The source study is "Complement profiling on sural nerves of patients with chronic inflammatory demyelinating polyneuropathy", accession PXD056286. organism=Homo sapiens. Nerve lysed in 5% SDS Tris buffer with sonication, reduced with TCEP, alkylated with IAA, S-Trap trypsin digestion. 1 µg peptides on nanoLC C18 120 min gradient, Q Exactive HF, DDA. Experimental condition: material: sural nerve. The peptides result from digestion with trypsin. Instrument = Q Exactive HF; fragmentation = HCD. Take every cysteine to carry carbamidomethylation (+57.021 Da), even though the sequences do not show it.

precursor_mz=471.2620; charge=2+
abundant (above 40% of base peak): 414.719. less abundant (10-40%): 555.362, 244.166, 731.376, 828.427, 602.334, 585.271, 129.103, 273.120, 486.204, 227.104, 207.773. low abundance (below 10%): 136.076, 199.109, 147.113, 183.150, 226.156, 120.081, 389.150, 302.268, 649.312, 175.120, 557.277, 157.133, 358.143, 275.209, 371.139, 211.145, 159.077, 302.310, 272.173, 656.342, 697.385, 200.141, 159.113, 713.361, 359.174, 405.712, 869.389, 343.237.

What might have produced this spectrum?
1. LPEMQVPK, 0.99

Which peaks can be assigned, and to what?
129.10 is y_1-H2O | 147.11 is y_1 | 183.15 is a_2 | 199.11 is internal PE-CO | 211.15 is b_2 | 226.16 is y_2-H2O | 227.10 is internal PE | 244.17 is y_2 | 343.24 is y_3 | 358.14 is internal PEM | 359.17 is internal MQV | 371.14 is internal EMQ-H2O | 389.15 is internal EMQ | 405.71 is y_7-H2O 2+ | 414.72 is y_7 2+ | 486.20 is internal PEMQ | 585.27 is internal PEMQV | 602.33 is y_5 | 713.36 is y_6-H2O | 731.38 is y_6 | 828.43 is y_7

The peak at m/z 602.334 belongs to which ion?
The peak at m/z 602.334 comes from y_5, that is, the last 5 residues (MQVPK), charge 1+.

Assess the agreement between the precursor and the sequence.
Compared with the calculated m/z (471.2599), the error amounts to +4.5 ppm.

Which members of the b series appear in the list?
b2.

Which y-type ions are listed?
y1, y2, y3, y5, y6 and y7.